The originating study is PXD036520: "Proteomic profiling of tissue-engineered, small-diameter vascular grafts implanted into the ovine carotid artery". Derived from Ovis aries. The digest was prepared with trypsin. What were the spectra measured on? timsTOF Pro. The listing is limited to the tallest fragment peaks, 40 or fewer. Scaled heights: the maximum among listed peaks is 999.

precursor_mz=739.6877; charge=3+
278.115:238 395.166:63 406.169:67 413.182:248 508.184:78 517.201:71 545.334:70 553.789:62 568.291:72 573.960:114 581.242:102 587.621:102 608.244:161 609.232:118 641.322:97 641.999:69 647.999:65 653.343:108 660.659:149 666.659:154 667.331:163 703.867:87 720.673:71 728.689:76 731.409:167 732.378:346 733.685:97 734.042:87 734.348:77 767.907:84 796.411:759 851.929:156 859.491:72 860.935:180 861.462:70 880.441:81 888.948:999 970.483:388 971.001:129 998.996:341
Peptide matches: {"GYGYGQGAGTLSMDKGESLGIR": "99%"}
Modifications: none
Calculated mass: 2216.0532 Da
Intensity explained: 64%
Backbone bonds with an ion: 11 of 21
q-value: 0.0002
Order not fixed by the main ion series: G1-Y2, G5-Q6, L11-D14, G16-E17, S18-R22
Fragment assignments: b3 at 278.115, y5 at 545.334, b6-H2O at 608.244, b6-NH3 at 609.232, y12²⁺ at 653.343, y13²⁺ at 703.867, y7 at 731.409, y14²⁺ at 732.378, precursor-H2O³⁺ at 733.685, y15²⁺ at 767.907, y16²⁺ at 796.411, y17-NH3²⁺ at 851.929, y8 at 859.491, y18-NH3²⁺ at 880.441, y18²⁺ at 888.948, y19²⁺ at 970.483, y20²⁺ at 998.996